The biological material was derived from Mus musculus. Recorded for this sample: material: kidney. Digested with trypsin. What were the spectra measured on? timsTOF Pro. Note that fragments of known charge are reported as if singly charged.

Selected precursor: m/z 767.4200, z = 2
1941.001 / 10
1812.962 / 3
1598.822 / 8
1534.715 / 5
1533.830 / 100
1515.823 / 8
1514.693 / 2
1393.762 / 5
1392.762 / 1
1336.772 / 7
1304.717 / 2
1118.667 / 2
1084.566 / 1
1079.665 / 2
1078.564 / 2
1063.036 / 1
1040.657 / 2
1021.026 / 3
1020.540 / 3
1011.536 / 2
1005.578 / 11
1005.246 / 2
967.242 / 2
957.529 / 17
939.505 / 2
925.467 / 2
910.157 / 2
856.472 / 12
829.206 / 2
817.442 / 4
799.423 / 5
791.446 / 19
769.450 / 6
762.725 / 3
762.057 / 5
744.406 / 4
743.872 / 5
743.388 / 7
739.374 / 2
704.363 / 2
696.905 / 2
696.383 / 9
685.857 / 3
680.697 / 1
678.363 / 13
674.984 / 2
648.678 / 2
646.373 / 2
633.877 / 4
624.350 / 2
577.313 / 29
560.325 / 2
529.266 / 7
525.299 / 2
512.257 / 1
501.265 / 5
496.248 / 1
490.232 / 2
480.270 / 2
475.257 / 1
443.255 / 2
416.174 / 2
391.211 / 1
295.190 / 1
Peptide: AASGEIK[hydroxyisobutyryl]LTPWFK
Estimated probability: 0.90
Not ruled out: none
Monoisotopic mass: 1532.8239 Da
Precursor mass error: +1.0 ppm
Bonds covered: 9 of 12
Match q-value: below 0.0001
Protein: Isopentenyl-diphosphate Delta-isomerase 1 (Idi1, P58044)
Location: 186-198
Neutral mass: 1532.825 Da
Peak labels: 480.27 (y3 +WFK) | 577.31 (y4 +P) | 678.36 (y5 +T) | 791.45 (y6 +L) | 1005.58 (y7 +K[hydroxyisobutyryl]) | 1118.67 (y8 +I) | 624.35 (y9++ +E) | 1304.72 (y10 +G) | 696.38 (y11++ +S) | 416.17 (b5) | 529.27 (b6 +I) | 743.39 (b7 +K[hydroxyisobutyryl]) | 856.47 (b8 +L) | 957.53 (b9 +T) | 939.51 (b9-H2O) | 685.86 (b12-NH3++) | 501.27 (a6) | 1533.83 (precursor)